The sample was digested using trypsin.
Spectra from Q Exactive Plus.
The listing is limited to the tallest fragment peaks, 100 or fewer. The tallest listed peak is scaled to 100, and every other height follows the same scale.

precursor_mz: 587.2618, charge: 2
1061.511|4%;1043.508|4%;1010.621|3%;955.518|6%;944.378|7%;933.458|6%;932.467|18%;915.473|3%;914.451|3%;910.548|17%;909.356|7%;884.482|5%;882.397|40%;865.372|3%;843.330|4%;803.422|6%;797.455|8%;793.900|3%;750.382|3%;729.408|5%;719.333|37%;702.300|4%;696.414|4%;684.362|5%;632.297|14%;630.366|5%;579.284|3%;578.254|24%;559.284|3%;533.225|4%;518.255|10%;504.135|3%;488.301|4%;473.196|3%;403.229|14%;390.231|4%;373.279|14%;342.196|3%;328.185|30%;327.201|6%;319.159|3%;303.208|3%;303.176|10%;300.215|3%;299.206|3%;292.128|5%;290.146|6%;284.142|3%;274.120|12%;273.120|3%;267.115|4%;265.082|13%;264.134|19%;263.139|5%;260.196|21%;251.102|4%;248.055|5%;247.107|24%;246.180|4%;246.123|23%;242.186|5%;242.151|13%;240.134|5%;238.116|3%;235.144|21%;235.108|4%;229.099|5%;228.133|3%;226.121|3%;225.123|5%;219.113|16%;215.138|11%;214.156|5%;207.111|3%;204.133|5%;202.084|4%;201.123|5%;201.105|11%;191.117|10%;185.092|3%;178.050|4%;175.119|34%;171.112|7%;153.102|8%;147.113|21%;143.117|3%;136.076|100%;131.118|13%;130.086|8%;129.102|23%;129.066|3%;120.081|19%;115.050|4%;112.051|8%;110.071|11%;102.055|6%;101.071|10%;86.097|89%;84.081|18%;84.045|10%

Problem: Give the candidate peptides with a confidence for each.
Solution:
1. QYYSNDLDR (0.99)

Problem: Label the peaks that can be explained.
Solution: {"84.045": "Q-NH3 immonium", "86.097": "L/I immonium", "101.071": "a1", "136.076": "Y immonium", "175.119": "y1", "264.134": "a2", "273.120": "y2-NH3", "274.120": "b2-H2O", "290.146": "y2", "292.128": "b2", "403.229": "y3", "518.255": "y4", "578.254": "parent-H2O++", "632.297": "y5", "702.300": "y6-NH3", "719.333": "y6", "865.372": "y7-NH3", "882.397": "y7"}

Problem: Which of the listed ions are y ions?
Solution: y1, y2, y3, y4, y5, y6 and y7.